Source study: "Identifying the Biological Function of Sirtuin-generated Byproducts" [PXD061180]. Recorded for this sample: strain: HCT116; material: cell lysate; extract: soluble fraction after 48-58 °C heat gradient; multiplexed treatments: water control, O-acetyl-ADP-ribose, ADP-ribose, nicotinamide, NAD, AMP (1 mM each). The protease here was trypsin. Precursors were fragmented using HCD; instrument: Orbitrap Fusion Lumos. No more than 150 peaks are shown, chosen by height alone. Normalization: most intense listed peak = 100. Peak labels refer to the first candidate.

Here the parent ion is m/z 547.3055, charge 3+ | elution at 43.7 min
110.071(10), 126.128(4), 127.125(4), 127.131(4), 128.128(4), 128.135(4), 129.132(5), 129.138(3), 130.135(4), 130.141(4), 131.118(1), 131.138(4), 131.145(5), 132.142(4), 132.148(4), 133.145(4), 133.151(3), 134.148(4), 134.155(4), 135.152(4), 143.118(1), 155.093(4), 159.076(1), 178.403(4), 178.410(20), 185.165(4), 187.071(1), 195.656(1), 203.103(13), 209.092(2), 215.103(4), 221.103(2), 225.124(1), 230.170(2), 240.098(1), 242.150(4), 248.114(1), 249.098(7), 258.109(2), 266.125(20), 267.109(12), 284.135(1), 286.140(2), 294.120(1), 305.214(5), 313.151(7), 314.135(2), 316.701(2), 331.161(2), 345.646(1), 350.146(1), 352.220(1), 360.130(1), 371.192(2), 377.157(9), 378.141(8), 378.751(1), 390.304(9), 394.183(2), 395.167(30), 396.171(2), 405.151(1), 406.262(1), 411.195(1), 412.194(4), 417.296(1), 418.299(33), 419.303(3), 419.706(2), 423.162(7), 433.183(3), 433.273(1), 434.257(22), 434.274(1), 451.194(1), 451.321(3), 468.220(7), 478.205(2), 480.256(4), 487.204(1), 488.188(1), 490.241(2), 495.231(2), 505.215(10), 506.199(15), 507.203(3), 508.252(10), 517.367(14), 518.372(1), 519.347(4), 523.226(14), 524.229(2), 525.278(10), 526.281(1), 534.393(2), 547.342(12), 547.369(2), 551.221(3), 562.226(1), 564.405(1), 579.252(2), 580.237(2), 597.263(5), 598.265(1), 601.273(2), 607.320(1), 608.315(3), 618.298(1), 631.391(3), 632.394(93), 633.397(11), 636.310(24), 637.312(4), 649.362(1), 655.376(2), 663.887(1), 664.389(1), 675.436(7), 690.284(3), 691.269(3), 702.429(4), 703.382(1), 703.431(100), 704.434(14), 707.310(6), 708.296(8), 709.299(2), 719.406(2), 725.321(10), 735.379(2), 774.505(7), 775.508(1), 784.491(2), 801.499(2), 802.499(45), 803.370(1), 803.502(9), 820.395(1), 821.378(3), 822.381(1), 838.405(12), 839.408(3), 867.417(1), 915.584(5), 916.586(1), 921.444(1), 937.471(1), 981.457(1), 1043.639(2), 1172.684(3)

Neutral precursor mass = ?
Multiplying (m/z − 1.00728) by 3 gives a neutral mass of 1638.895 Da.

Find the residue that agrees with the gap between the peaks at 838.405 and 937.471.
The match is valine (V): gap 99.066, residue mass 99.068.

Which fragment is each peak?
203.103 y2 +PS, 331.161 y3 +Q, 468.220 y4 +H, 597.263 y5 +E, 725.321 y6 +Q, 838.405 y7 +I, 419.706 y7 2+, 937.471 y8 +V, 418.299 b1 +(+304.21)-I, 517.367 b2 +V, 632.394 b3 +D, 703.431 b4 +A, 802.499 b5 +V, 915.584 b6 +I, 1043.639 b7 +Q, 1172.684 b8 +E, 655.376 b9 2+ +H, 719.406 b10 2+ +Q, 313.151 y3-H2O, 314.135 y3-NH3, 451.194 y4-NH3, 579.252 y5-H2O, 580.237 y5-NH3, 707.310 y6-H2O, 708.296 y6-NH3, 820.395 y7-H2O, 821.378 y7-NH3, 411.195 y7-NH3 2+, 784.491 b5-H2O, 390.304 a1, 675.436 a4, 774.505 a5, 159.076 internal DA-CO, 187.071 internal DA, 215.103 internal VD, 240.098 internal QE-H2O, 242.150 internal IQ, 249.098 internal EH-H2O, 258.109 internal QE, 266.125 internal HQ, 267.109 internal EH, 286.140 internal VDA, 371.192 internal IQE, 377.157 internal QEH-H2O, 395.167 internal QEH, 508.252 internal IQEH, 523.226 internal QEHQ, 110.071 imm. H, 305.214 intact tag, 126.128 reporter ion, 127.125 reporter ion, 127.131 reporter ion, 128.128 reporter ion, 128.135 reporter ion, 129.132 reporter ion, 129.138 reporter ion, 130.135 reporter ion, 130.141 reporter ion, 131.138 reporter ion, 131.145 reporter ion, 132.142 reporter ion, 132.148 reporter ion, 133.145 reporter ion, 133.151 reporter ion, 134.148 reporter ion, 134.155 reporter ion, 135.152 reporter ion, 396.171 internal QEH 13C, 419.303 b1 13C, 518.372 b2 13C, 524.229 internal QEHQ 13C, 598.265 y5 13C, 633.397 b3 13C, 704.434 b4 13C, 709.299 y6-NH3 13C, 775.508 a5 13C, 803.502 b5 13C, 822.381 y7-NH3 13C, 839.408 y7 13C, 916.586 b6 13C

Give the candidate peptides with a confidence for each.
{"(+304.21)-IVDAVIQEHQPS": 0.99}

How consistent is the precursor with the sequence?
That is an error of +2.7 ppm, since the calculated m/z is 547.3040.

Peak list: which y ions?
y2, y3, y4, y5, y6, y7 and y8.